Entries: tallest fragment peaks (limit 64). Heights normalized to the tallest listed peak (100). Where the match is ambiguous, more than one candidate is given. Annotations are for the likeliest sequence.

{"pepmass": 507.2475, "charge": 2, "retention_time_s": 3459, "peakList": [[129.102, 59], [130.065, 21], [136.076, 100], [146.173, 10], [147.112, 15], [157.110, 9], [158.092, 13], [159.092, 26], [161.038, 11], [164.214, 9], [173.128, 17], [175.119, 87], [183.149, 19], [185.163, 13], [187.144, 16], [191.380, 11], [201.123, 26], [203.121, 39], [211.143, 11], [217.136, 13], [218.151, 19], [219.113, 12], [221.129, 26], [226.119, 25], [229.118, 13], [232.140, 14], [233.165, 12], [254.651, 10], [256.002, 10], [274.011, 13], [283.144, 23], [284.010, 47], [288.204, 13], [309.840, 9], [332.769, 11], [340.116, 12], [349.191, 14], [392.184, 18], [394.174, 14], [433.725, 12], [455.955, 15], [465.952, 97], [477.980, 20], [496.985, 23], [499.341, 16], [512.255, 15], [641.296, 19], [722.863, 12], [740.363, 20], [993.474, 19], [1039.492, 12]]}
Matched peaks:
y1: 147.112
y2: 218.151
y3: 349.191
y4: 512.255
y5: 641.296
y6: 740.363
y1-H2O: 129.102
y2-NH3: 201.123
internal VEY: 392.184
Y immonium: 136.076
Best match: C(cam)LVEYMAK
Reliability: fairly high, 95%
Modified residues: carbamidomethylation on C1 | Formula: C44H72N10O13S2 | Calculated mass: 1012.4722 Da | Precursor error: +8.2 ppm | Intensity explained: 27% | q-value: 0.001 | Source protein: Phakinin (BFSP2, Q13515) | Protein positions: 114-121 | Protein's organism: Homo sapiens | Measured neutral mass: 1012.480 Da | Peptide ends: one end was not made by the enzyme

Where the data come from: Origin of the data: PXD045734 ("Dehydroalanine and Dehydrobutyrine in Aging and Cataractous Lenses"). The sample was prepared from Homo sapiens. Conditions of this sample: material: lens fiber cells; extract: urea-insoluble fraction; lens region: cortex. Proteins were subjected to digestion with trypsin. The instrument in this experiment was Q Exactive; ions were fragmented by HCD.